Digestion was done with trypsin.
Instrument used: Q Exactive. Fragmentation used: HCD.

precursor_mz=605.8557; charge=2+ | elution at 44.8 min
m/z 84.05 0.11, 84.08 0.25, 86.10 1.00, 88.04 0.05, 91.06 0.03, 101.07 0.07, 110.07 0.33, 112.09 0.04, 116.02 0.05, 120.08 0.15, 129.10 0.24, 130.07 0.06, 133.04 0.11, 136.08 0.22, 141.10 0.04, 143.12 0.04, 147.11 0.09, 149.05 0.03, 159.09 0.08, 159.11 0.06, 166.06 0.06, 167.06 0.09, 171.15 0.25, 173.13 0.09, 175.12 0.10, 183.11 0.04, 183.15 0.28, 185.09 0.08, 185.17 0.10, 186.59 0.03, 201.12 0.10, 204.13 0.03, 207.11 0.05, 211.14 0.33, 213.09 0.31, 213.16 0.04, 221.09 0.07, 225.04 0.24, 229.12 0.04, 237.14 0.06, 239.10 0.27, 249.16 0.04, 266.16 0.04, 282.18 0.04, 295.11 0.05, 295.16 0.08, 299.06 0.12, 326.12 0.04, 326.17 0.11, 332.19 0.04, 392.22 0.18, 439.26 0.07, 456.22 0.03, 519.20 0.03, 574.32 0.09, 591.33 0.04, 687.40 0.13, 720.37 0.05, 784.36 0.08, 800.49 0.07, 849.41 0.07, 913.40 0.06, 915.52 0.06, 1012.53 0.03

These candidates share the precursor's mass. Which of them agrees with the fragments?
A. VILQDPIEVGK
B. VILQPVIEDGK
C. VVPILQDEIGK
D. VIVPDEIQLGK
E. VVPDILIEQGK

Answer: E, VVPDILIEQGK. Matched b and y ion counts: 3 for A, 3 for B, 3 for C, 4 for D and 7 for E.

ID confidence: 0.99
Labelled peaks:
- 86.10: Imm-L/I
- 84.08: Imm-K-NH3
- 171.15: a2
- 129.10: y1-H2O
- 687.40: y6
- 326.17: int(PDI)
- 84.05: Imm-E-H2O
- 147.11: y1
- 574.32: y5
- 101.07: Imm-Q
- 439.26: int(PDIL)
- 800.49: y7
- 915.52: y8
- 88.04: Imm-D
- 332.19: y3
- 204.13: y2